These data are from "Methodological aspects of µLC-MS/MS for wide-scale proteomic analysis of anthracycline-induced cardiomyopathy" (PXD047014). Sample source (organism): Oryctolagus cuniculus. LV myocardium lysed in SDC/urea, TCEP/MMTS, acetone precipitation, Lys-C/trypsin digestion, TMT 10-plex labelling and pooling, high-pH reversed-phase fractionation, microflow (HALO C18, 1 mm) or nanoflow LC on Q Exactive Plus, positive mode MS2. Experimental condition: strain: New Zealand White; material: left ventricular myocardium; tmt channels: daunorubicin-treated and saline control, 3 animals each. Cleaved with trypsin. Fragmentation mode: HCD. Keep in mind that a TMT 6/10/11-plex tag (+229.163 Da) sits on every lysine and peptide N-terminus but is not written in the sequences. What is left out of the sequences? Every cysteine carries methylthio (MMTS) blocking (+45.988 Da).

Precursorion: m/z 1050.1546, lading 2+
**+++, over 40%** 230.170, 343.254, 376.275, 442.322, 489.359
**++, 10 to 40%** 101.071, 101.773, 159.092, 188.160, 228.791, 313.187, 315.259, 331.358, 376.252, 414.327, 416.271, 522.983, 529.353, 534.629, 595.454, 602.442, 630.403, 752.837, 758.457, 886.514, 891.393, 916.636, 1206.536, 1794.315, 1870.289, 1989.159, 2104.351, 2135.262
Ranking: {"LVSTQQWLAQLILK": "99%"}
Modifications: only the fixed ones
Theoretical neutral mass: 2098.2920 Da
Intensity explained: 71%
Bonds covered: 9 of 13
Measured neutral mass: 2098.295 Da
Order not fixed by the main ion series: W7-L11
Peak identities: 230.170 (cleaved tag), 343.254 (b1), 489.359 (y2), 442.322 (b2), 376.275 (y1), 886.514 (b6), 602.442 (y3), 529.353 (b3), 758.457 (b5), 315.259 (a1), 159.092 (imm(W)), 630.403 (b4), 313.187 (internal LAQ), 101.071 (imm(Q)), 414.327 (a2)